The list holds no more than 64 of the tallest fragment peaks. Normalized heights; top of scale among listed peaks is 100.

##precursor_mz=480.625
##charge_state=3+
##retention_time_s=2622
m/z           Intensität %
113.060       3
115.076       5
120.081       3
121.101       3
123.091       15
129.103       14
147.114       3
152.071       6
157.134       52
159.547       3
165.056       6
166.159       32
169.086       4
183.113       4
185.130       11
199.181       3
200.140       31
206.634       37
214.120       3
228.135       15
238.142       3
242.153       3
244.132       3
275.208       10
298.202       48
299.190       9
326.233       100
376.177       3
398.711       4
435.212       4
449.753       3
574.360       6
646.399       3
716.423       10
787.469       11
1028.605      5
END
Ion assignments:
- 147.114: y1 +K
- 275.208: y2 +K
- 574.360: y5 +ALD
- 716.423: y7 +AA
- 787.469: y8 +A
- 1028.605: y10 +LQ
- 185.130: b2 +AI
- 129.103: y1-H2O
- 449.753: y9-NH3++
- 157.134: a2
- 214.120: AAA internal
Leading candidate: AINILQAAAALDKK
Chance of being right: 99%
Lower-ranked matches: none found
Elemental formula: C64H114N18O19
Monoisotopic mass: 1438.8508 Da
Cleavages seen: 7 of 13
Organism: Pyrococcus furiosus
Order taken from the database: A1-I2, N3-I4, L5-Q6, A10-D12

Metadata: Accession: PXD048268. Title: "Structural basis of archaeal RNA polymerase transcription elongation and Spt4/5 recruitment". Sample species: Pyrococcus furiosus. Experimental condition: strain: HisOnly; material: His-tag affinity eluate from cell lysate; genotype: plasmid expressing 6xHis-tag only; treatment: pulldown bait: His-tag only (control); time: 12 hours growth; medium: half-strength SME with yeast extract, peptone, pyruvate; setting: 95 °C, anaerobic. Protease: trypsin. The mass spectrometer was Q Exactive HF.